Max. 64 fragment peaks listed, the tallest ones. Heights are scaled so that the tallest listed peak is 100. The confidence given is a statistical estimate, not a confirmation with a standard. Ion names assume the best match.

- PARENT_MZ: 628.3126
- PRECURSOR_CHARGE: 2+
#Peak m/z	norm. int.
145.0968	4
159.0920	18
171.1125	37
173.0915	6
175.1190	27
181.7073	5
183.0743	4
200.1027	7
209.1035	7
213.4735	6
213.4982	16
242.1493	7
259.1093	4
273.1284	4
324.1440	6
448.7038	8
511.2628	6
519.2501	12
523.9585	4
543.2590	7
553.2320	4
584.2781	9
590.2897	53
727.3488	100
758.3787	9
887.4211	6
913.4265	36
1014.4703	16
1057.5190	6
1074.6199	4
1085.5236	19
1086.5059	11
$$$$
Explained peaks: 145.0968 is internal AT-CO, 159.0920 is imm W, 171.1125 is b2, 173.0915 is internal AT, 175.1190 is y1, 209.1035 is internal HA, 242.1493 is b3, 324.1440 is internal WH, 448.7038 is y7-NH3++, 511.2628 is b5-H2O, 519.2501 is y4, 543.2590 is y9++, 584.2781 is y10-NH3++, 590.2897 is y5, 727.3488 is y6, 913.4265 is y7, 1014.4703 is y8
Shortlist: {"AVATWHANTER": "99%"}
Modifications: none
Chemical formula: C54H82N18O17
Calculated monoisotopic mass: 1254.6105 Da
Cleavages seen: 7 of 10
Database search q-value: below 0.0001
Source protein: SWI/SNF-related matrix-associated actin-dependent regulator of chromatin subfamily A member 2 (SMARCA2, P51531)

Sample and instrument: Biological source: Homo sapiens. Sample details: material: cells; extract: streptavidin pull-down of biotinylated proteins. Proteins were digested with trypsin. Analysis was carried out on Q Exactive HF. Where isotope peaks gave a fragment's charge, it was converted to its singly charged m/z.